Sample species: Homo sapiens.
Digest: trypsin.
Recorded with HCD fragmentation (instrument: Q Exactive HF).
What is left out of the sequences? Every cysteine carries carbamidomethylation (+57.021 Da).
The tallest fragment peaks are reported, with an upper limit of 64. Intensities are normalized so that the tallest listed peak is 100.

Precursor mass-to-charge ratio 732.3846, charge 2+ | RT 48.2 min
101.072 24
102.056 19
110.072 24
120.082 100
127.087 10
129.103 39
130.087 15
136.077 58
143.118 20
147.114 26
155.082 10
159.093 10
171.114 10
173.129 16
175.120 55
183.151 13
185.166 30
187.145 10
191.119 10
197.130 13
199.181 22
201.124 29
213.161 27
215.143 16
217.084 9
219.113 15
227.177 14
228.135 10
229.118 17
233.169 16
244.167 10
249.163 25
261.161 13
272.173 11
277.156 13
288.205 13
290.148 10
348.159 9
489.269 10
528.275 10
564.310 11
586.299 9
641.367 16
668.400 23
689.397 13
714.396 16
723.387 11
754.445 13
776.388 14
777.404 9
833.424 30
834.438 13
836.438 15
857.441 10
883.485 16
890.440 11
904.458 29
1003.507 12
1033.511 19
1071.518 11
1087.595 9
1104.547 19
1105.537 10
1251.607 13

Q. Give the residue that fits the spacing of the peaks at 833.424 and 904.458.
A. Gap of 71.034 observed, consistent with residue mass 71.037 for alanine (A).

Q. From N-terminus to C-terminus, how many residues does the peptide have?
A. 13 residues.

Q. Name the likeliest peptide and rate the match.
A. VLFAEAGPDFELR (99%)

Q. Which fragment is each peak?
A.
120.082  immonium F
175.120  y1
185.166  a2
833.424  y7
904.458  y8
213.161  b2
1104.547  y10
1033.511  y9
102.056  immonium E
776.388  y6
1251.607  y11
288.205  y2
723.387  precursor-H2O^2
564.310  y4
348.159  internal FAE

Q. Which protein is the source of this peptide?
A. Rhotekin (RTKN, Q9BST9), residues 180 to 192.